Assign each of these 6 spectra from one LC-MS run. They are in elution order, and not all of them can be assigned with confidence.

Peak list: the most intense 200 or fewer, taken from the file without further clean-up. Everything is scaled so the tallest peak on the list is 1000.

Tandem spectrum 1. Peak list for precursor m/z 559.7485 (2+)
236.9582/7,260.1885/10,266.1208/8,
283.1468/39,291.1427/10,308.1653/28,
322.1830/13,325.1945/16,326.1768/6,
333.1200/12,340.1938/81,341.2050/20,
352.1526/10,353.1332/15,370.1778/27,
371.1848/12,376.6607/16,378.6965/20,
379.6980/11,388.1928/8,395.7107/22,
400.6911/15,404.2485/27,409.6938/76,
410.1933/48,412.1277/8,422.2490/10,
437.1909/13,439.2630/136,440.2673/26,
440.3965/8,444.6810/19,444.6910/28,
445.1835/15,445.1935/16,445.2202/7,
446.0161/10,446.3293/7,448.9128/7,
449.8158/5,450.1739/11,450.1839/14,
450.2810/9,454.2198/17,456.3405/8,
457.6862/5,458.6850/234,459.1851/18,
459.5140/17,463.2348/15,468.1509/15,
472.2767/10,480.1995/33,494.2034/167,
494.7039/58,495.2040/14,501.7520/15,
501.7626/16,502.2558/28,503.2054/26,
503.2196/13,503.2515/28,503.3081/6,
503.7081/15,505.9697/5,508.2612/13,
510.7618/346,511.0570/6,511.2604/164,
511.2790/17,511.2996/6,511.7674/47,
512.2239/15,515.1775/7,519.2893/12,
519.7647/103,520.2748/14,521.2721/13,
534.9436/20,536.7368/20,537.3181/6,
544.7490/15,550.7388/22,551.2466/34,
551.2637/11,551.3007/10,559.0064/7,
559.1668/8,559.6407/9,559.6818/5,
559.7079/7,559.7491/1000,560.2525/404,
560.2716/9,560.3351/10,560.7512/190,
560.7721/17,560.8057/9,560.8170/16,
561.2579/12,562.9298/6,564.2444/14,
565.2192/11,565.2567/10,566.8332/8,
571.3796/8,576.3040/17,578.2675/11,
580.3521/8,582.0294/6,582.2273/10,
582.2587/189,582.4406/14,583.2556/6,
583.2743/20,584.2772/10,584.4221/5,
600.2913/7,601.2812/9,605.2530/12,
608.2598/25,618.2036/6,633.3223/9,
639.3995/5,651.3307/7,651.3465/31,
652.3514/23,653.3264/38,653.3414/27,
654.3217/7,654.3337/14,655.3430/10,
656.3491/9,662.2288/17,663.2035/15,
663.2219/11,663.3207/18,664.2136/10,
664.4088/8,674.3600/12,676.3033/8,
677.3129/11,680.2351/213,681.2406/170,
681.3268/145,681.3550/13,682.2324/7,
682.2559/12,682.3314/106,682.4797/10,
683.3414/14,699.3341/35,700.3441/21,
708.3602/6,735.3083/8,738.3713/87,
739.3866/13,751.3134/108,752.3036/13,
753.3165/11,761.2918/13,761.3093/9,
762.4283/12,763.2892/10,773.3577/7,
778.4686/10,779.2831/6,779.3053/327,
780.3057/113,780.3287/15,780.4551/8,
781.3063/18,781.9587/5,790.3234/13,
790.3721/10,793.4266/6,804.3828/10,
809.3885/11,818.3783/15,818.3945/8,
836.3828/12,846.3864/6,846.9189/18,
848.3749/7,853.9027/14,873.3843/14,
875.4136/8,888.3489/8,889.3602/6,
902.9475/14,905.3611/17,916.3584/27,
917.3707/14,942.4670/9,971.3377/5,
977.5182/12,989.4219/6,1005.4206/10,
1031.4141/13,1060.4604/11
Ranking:
* RGS[+79.9663]SPDVHAL: 95%
* RGSS[+79.9663]PDVHAL: 5%
Localization is not certain.
Modifications: phosphorylation on S3
Elemental formula: C43H72N15O18P
Error: -8.3 ppm
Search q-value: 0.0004
Protein's organism: Homo sapiens
Termini: one end was not made by the enzyme
Order taken from the database: R1-G2
Fragment matches for the leading candidate: 283.15 b3-H3PO4 | 322.18 y3-H2O | 326.18 y6++ | 340.19 y3 | 353.13 a3 | 370.18 b4-H3PO4 | 371.18 b4-H3PO4 13C | 409.69 b8-H3PO4++ | 410.19 b8-H3PO4++ 13C | 439.26 y4 | 440.27 y4 13C | 445.22 b9-H3PO4++ | 450.17 b8-NH3++ | 458.69 b8++ | 459.19 b8++ 13C | 468.15 b4 | 494.20 b9++ | 494.70 b9++ 13C | 495.20 b9++ 13C2 | 510.76 parent-H3PO4++ | 511.26 parent-H3PO4++ 13C | 550.74 parent-H2O++ | 551.25 parent-NH3++ | 559.75 parent++ | 560.25 parent++ 13C | 560.75 parent++ 13C2 | 565.22 b5 | 582.26 b6-H3PO4 | 633.32 y6-H2O | 651.35 y6 | 652.35 y6 13C | 662.23 b6-H2O | 663.20 b6-NH3 | 680.24 b6 | 681.24 b6 13C | 681.33 b7-H3PO4 | 738.37 y7 | 751.31 a7 | 761.29 b7-H2O | 779.31 b7 | 780.31 b7 13C | 781.31 b7 13C2 | 818.38 b8-H3PO4 | 905.36 y8 | 916.36 b8

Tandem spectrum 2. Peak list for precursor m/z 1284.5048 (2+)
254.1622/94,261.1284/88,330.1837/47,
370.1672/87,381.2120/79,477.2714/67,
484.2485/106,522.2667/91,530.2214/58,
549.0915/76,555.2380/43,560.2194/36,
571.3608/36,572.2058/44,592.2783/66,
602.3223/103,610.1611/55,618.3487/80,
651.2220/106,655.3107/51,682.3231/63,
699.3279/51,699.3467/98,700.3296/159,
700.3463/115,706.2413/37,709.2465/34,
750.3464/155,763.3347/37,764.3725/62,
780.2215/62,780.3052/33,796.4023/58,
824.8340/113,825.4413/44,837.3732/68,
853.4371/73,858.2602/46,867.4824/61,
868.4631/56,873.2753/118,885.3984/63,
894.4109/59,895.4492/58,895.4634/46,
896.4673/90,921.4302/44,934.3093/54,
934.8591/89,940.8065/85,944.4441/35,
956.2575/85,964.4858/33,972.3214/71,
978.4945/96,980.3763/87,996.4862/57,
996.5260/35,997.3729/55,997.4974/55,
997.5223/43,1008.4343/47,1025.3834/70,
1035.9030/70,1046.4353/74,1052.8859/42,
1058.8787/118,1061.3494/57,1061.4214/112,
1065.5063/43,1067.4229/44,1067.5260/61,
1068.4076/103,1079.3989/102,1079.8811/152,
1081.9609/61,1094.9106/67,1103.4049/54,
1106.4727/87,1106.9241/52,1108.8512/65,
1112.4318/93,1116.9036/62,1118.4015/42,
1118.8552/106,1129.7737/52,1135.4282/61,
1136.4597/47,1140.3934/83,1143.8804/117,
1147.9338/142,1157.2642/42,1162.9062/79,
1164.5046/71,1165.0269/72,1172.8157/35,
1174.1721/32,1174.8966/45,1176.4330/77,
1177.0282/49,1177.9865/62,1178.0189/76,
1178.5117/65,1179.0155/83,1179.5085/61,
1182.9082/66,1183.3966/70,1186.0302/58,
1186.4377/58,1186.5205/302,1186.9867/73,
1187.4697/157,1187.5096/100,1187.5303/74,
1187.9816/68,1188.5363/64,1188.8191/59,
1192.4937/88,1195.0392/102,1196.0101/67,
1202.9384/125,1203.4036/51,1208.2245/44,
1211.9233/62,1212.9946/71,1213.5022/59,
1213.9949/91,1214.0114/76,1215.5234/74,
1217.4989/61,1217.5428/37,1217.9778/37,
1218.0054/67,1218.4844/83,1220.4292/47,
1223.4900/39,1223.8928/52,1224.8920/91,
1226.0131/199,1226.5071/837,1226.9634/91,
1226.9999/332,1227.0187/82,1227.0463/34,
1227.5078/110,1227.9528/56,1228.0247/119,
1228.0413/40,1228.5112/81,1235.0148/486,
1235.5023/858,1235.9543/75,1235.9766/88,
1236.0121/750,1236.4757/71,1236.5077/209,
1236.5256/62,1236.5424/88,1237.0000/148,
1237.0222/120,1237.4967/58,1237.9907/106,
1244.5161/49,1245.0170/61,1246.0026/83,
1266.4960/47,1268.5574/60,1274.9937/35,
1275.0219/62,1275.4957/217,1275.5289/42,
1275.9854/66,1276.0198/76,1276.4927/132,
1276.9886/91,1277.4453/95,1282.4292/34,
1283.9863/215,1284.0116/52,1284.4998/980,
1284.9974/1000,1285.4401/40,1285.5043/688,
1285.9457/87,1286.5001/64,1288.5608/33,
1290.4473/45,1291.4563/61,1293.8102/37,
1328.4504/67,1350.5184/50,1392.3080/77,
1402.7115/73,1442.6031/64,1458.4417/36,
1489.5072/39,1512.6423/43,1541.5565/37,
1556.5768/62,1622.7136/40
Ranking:
* RPTETNPVT[+79.9663]SNS[+79.9663]DEEC[+57.0215]NETVK with an M+1 precursor: 35%
* RPTETNPVTS[+79.9663]NS[+79.9663]DEEC[+57.0215]NETVK with an M+1 precursor: 30%
* RPTETNPVT[+79.9663]S[+79.9663]NSDEEC[+57.0215]NETVK with an M+1 precursor: 20%
* none of these: 15%
Localization is not certain.
Protein's organism: Homo sapiens
Fragment matches for the leading candidate: 254.16 b2 | 484.25 b4 | 682.32 b6-NH3 | 699.35 b6 | 700.35 b6 13C | 750.35 y6 | 780.31 b13++ | 796.40 b7 | 895.45 b8 | 978.49 b9-H3PO4 | 997.37 b17-H3PO4++ | 1008.43 y8 | 1106.92 y18++ | 1112.43 b19-H3PO4++ | 1192.49 y10-H3PO4 | 1235.01 parent-H3PO4++ | 1275.02 parent-H2O++ | 1275.50 parent-NH3++ | 1275.53 parent-H2O++ 13C | 1276.02 parent-H2O++ 13C2 | 1284.01 parent++ | 1290.45 y10 | 1291.46 y10 13C | 1541.56 b13-H2O

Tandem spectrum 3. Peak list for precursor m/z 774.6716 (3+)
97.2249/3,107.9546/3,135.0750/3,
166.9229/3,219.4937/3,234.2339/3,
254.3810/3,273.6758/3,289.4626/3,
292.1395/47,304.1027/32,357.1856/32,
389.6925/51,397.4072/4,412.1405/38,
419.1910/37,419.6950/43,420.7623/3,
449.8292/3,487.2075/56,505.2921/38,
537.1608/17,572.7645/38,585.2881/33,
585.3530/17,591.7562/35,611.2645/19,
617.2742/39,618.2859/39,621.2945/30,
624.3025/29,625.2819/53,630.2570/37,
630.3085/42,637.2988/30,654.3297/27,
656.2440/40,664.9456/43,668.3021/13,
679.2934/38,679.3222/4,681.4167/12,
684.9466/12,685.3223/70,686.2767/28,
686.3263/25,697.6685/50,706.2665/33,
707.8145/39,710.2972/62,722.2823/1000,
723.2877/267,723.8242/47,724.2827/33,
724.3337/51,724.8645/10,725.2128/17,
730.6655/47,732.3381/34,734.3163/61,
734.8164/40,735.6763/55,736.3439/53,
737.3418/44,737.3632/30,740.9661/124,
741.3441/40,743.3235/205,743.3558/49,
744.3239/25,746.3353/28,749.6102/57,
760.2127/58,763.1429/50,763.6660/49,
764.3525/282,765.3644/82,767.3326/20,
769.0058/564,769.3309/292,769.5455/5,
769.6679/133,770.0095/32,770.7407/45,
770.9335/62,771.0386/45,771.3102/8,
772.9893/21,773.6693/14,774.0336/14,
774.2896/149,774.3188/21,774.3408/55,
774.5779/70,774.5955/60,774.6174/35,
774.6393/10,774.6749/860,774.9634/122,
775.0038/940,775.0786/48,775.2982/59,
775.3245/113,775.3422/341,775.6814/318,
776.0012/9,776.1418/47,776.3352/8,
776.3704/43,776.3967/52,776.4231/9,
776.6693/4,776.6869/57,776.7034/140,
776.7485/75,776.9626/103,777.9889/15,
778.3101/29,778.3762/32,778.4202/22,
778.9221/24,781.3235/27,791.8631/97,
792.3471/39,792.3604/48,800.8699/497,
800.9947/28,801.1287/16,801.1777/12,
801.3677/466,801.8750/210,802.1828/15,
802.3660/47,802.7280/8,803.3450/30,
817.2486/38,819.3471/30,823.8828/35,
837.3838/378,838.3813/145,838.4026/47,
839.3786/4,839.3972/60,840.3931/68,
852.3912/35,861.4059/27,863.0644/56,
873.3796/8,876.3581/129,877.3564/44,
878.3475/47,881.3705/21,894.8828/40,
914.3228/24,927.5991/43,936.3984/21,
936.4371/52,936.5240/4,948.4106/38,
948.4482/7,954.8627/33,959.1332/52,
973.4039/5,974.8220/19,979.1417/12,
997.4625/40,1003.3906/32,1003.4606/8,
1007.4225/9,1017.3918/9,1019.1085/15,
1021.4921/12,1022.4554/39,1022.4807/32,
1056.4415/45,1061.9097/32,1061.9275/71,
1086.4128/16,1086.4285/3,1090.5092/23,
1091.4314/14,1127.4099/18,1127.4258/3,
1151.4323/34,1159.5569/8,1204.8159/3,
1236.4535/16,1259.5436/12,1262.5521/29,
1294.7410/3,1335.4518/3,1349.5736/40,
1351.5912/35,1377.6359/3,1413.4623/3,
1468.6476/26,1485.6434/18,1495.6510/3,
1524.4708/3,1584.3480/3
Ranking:
* RSS[+79.9663]DPVPGPPADTQPSASHPGGQ: 35%
* RS[+79.9663]SDPVPGPPADTQPSASHPGGQ: 25%
* none of these: 40%
Localization is not certain.
Fragment matches for the leading candidate: 292.14 internal HPG | 389.69 b8-H3PO4++ | 419.19 y9++ | 487.21 b9++ | 624.30 b6-H3PO4 | 630.31 b13-H3PO4++ | 679.29 b13++ | 722.28 b6 | 723.29 b6 13C | 723.82 y15++ | 734.32 b14-H2O++ | 734.82 b14-H2O++ 13C | 743.32 b14++ | 769.01 parent-NH3+++ | 774.67 parent+++ | 775.00 parent+++ 13C | 778.38 b8-H3PO4 | 791.86 b15++ | 792.35 y17-NH3++ | 792.36 b15++ 13C | 800.87 y17++ | 819.35 b7 | 837.38 y9 | 838.38 y9 13C | 839.38 y9 13C2 | 876.36 b8 | 877.36 b8 13C | 948.41 y10-NH3 | 973.40 b9 | 1022.46 b20-H2O++ | 1485.64 b14

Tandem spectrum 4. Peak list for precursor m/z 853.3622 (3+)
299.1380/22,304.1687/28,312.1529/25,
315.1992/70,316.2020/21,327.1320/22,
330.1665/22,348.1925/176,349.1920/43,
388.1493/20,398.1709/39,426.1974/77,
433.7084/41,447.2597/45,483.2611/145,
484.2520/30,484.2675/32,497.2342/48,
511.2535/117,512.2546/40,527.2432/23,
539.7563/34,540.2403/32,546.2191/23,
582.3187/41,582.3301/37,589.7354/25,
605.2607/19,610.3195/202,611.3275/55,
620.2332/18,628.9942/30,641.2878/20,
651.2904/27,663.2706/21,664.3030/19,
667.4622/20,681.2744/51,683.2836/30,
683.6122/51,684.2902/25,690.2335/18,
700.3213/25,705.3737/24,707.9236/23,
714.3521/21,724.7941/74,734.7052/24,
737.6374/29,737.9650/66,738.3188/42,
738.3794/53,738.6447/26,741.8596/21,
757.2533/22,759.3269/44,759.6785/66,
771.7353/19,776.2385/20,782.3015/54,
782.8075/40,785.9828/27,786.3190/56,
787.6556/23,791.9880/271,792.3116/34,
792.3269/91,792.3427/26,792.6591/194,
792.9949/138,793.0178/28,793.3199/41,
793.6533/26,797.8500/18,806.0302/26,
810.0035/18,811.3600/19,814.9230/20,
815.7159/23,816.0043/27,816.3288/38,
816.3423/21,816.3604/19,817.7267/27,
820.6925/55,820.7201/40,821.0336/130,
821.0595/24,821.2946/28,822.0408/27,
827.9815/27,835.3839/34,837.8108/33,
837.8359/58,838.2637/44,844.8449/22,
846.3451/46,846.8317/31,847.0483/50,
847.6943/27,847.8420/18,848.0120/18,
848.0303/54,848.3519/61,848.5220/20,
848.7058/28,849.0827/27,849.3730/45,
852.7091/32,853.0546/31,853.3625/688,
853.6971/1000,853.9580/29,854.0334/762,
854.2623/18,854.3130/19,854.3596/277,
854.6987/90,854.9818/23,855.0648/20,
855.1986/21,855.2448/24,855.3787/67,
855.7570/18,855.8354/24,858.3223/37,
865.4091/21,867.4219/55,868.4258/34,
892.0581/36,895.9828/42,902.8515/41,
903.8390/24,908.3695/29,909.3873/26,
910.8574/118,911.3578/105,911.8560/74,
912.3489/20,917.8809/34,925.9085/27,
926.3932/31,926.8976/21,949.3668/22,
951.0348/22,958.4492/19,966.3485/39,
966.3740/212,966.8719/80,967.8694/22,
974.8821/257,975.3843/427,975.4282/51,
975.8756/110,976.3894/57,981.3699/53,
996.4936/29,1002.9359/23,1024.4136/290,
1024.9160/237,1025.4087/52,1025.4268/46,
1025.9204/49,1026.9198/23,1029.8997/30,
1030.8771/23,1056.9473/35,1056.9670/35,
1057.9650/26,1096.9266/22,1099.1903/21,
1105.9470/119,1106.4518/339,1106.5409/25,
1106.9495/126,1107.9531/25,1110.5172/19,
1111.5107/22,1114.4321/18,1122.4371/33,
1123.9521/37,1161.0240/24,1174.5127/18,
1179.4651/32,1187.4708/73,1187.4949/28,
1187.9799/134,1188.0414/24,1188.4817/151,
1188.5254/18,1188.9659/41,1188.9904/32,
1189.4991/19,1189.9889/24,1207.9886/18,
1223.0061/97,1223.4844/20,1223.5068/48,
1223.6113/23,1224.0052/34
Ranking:
* LAYYVQEQDSGQSGS[+79.9663]PSHNDPAK: 50%
* LAYYVQEQDSGQSGSPS[+79.9663]HNDPAK: 35%
* LAYYVQEQDSGQS[+79.9663]GSPSHNDPAK: 10%
Localization is not certain.
Protein's organism: Homo sapiens
Fragment matches for the leading candidate: 315.20 y3 | 316.20 y3 13C | 348.19 b3 | 398.17 internal AYY | 426.20 internal YYV | 483.26 a4 | 484.27 a4 13C | 497.23 internal AYYV | 511.25 b4 | 512.25 b4 13C | 527.24 y5-NH3 | 539.76 y11-H3PO4++ | 582.33 a5 | 610.32 b5 | 611.33 b5 13C | 664.30 y6-NH3 | 681.27 y13++ | 724.79 y14++ | 737.64 y20+++ | 737.97 y20+++ 13C | 738.38 b6 | 782.30 y15++ | 782.81 y15++ 13C | 791.99 y21+++ | 792.33 y21+++ 13C | 792.66 y21+++ 13C2 | 792.99 y21+++ 13C3 | 820.72 parent-H3PO4+++ | 821.06 parent-H3PO4+++ 13C | 837.81 y16-NH3++ | 846.35 y16++ | 847.69 parent-NH3+++ | 848.03 parent-NH3+++ 13C | 853.36 parent+++ | 853.70 parent+++ 13C | 854.03 parent+++ 13C2 | 865.41 y8 | 867.42 b7 | 868.43 b7 13C | 910.86 y17++ | 911.36 y17++ 13C | 911.86 y17++ 13C2 | 925.91 y18-H3PO4++ | 966.37 y18-NH3++ | 966.87 y18-NH3++ 13C | 974.88 y18++ | 975.38 y18++ 13C | 975.43 y19-H3PO4++ | 1024.41 y19++ | 1024.92 y19++ 13C | 1025.41 y19++ 13C2 | 1025.43 y19++ 13C2 | 1025.92 y19++ 13C3 | 1056.97 y20-H3PO4++ | 1096.93 y20-H2O++ | 1105.95 y20++ | 1110.52 b9 | 1111.51 b9 13C | 1122.44 b20++ | 1187.49 y21++ | 1223.01 y22++ | 1223.51 y22++ 13C | 1224.01 y22++ 13C2

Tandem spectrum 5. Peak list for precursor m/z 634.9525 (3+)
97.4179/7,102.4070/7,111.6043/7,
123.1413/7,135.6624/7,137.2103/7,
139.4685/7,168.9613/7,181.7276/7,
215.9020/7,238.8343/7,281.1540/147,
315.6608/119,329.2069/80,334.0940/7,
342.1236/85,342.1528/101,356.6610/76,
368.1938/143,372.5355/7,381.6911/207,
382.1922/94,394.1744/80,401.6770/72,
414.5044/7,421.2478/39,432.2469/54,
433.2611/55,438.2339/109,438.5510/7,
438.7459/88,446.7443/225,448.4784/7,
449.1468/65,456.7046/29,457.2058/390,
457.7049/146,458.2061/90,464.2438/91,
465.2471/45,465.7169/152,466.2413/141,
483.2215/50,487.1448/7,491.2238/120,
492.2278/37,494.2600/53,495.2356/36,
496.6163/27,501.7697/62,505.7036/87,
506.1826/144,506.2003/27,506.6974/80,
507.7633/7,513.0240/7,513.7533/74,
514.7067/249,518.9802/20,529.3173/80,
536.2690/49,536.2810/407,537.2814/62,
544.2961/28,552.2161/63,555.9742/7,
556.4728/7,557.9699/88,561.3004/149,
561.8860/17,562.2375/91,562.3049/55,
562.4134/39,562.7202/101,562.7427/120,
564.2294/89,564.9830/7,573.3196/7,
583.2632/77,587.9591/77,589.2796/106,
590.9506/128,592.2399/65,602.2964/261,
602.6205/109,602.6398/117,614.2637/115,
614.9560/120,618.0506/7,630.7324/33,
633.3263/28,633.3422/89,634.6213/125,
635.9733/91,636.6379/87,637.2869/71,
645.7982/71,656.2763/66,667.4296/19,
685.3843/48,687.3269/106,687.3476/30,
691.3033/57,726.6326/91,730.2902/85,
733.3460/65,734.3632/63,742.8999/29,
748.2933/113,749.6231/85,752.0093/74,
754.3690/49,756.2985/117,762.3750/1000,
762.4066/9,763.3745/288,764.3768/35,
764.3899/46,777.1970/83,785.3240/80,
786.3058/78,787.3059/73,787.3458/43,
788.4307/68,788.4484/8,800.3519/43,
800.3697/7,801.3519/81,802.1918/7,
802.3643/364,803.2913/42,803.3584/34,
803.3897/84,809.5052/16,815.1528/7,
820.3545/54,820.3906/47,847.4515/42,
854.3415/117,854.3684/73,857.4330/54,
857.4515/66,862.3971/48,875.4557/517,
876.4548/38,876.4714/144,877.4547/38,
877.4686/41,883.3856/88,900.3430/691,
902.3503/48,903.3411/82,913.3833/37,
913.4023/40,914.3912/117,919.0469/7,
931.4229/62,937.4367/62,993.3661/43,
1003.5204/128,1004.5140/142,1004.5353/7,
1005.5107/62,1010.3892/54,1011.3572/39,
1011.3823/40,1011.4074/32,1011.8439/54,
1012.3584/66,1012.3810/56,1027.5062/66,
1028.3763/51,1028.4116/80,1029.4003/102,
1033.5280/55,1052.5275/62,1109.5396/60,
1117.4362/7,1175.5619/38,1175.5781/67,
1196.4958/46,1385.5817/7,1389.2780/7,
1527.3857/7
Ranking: not identified

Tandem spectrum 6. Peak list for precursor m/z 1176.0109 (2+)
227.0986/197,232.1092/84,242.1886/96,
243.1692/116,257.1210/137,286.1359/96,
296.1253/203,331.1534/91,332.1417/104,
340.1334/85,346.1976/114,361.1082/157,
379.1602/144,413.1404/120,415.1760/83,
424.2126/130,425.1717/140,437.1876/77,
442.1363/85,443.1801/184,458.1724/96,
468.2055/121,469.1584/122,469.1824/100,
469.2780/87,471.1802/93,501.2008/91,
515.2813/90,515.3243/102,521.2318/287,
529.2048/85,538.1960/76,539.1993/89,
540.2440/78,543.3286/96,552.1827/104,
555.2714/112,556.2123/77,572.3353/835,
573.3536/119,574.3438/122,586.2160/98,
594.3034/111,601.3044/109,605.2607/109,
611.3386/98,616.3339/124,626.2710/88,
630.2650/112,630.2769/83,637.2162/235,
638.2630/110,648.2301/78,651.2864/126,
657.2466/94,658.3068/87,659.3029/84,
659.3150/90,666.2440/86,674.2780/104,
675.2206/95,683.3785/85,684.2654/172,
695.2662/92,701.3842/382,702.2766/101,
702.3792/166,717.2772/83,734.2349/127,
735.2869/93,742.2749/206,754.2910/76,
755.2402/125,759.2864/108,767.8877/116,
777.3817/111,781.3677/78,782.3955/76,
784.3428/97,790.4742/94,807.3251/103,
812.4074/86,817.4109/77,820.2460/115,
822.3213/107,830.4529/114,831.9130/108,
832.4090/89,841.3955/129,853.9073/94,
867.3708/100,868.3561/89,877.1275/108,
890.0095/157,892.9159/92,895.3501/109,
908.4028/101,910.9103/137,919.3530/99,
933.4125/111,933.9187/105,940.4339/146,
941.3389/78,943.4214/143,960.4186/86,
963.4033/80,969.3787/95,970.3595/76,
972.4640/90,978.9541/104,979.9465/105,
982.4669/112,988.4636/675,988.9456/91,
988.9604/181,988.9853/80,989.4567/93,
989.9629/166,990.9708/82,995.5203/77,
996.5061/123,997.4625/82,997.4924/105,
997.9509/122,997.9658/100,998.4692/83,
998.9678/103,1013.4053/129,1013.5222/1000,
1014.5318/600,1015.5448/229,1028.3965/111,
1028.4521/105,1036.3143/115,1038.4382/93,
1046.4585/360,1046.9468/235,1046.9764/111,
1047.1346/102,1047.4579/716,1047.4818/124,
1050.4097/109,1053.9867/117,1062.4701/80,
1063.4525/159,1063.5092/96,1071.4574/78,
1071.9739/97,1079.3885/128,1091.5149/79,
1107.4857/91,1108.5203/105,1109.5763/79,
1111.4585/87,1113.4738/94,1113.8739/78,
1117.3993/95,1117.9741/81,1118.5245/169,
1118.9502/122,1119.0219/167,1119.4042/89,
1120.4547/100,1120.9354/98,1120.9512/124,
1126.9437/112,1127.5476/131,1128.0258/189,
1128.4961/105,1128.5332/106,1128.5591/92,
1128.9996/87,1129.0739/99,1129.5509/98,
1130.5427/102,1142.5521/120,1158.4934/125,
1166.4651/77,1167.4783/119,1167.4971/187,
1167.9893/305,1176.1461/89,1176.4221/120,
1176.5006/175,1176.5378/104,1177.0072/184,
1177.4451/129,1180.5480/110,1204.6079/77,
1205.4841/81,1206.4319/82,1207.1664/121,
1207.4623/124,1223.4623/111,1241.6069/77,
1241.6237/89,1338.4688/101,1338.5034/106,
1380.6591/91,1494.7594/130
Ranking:
* QMPESEGPSS[+79.9663]LDPSQEGPTGLK: 50%
* QMPESEGPS[+79.9663]SLDPSQEGPTGLK: 40%
Localization is not certain.
Protein's organism: Homo sapiens
Fragment matches for the leading candidate: 232.11 a2 | 242.19 y2-H2O | 243.17 y2-NH3 | 340.13 b3-NH3 | 443.18 internal PESE | 469.18 b4-NH3 | 515.32 y5 | 556.21 b5-NH3 | 572.34 y6 | 674.28 a6 | 683.38 y7-H2O | 684.27 b6-H2O | 701.38 y7 | 702.28 b6 | 742.27 b7-NH3 | 759.29 b7 | 812.41 y8-NH3 | 933.41 y18++ | 933.92 y18++ 13C | 988.95 y19-H2O++ | 995.52 y10-H2O | 996.51 y10-NH3 | 997.46 y20-H3PO4++ | 997.95 y19++ | 997.97 y20-H3PO4++ 13C | 998.47 y20-H3PO4++ 13C2 | 998.97 y20-H3PO4++ 13C3 | 1013.52 y10 | 1014.53 y10 13C | 1046.46 y20++ | 1167.50 parent-NH3++ | 1167.99 parent-NH3++ 13C | 1206.43 b11-NH3 | 1223.46 b11 | 1241.62 y12 | 1338.50 b12 | 1494.76 y15-H3PO4

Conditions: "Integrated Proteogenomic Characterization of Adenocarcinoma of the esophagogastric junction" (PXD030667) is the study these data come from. Derived from Homo sapiens. For digestion, trypsin was used. Instrument for these spectra: autoflex.